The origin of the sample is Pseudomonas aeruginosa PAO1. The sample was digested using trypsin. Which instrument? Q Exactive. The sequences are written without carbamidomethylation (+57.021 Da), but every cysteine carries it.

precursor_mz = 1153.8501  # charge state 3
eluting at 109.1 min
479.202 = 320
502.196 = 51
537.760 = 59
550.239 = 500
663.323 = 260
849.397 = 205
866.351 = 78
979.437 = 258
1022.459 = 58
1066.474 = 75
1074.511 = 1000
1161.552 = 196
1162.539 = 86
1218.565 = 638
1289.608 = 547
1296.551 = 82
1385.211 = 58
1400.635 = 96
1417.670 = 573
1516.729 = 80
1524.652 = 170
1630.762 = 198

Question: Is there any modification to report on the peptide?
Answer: Negative.

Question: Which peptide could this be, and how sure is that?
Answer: YTNKDDEISTEEVSSMNVQAGSPQWIASCGR (confident)

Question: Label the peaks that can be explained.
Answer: y(4) 479.202, y(9)++ 537.760, y(5) 550.239, y(6) 663.323, y(7) 849.397, b(7) 866.351, b(8) 979.437, b(9) 1066.474, y(9) 1074.511, y(10) 1161.552, y(11) 1218.565, y(12) 1289.608, b(11) 1296.551, y(13)-NH3 1400.635, y(13) 1417.670, y(14) 1516.729, b(13) 1524.652, y(15) 1630.762

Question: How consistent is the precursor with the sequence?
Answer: theoretical_mz=1153.8524; error=-2.0 ppm.

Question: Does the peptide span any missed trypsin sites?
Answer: missed=1; after K4.

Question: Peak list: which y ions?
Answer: y4, y5, y6, y7, y9, y10, y11, y12, y13, y14 and y15.

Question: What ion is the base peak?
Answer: The peak at m/z 1074.511 belongs to y(9), i.e. the last 9 residues (PQWIASCGR), charge 1+.